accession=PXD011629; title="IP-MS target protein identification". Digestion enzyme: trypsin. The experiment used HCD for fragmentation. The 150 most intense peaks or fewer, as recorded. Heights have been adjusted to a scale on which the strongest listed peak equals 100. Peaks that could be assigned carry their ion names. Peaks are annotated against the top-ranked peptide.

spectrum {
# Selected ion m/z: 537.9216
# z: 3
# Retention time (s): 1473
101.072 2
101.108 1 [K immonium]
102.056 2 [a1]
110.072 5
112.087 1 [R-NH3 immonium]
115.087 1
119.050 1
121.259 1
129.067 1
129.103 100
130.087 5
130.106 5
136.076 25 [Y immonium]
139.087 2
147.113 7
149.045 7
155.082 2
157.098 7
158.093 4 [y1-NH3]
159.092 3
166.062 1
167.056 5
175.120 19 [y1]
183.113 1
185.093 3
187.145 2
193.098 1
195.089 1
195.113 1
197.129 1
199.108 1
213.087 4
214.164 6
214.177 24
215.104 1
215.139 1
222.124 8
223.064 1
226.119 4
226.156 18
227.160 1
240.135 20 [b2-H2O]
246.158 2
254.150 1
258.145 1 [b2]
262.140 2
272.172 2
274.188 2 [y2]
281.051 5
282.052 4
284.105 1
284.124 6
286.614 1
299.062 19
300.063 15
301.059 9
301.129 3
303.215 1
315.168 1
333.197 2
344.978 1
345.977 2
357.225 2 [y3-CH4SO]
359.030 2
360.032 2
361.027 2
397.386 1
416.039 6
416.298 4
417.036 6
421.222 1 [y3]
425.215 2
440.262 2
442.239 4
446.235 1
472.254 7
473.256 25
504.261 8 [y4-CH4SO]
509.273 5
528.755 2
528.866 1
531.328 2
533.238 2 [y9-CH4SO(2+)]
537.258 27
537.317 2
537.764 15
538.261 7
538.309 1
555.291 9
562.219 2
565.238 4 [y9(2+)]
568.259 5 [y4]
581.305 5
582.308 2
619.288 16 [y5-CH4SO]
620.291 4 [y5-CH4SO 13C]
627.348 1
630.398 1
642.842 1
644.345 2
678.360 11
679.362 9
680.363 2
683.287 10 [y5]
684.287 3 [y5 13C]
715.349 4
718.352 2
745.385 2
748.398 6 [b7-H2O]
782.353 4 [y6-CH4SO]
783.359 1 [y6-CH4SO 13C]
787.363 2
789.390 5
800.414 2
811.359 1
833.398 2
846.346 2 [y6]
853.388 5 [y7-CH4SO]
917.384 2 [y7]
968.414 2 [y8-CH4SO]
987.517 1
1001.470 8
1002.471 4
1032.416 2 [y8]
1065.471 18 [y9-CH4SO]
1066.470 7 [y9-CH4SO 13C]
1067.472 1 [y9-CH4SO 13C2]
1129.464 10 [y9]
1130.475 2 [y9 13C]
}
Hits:
#1 EKPKPDAYDM[+15.9949]M[+15.9949]VR, 99%
Modifications: oxidation on M10 and oxidation on M11
Molecular formula: C68H110N18O23S2
Calculated mass: 1610.7433 Da
Mass error: -0.2 ppm
Share of listed intensity explained: 27%
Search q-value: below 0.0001
Precursor neutral mass: 1610.743 Da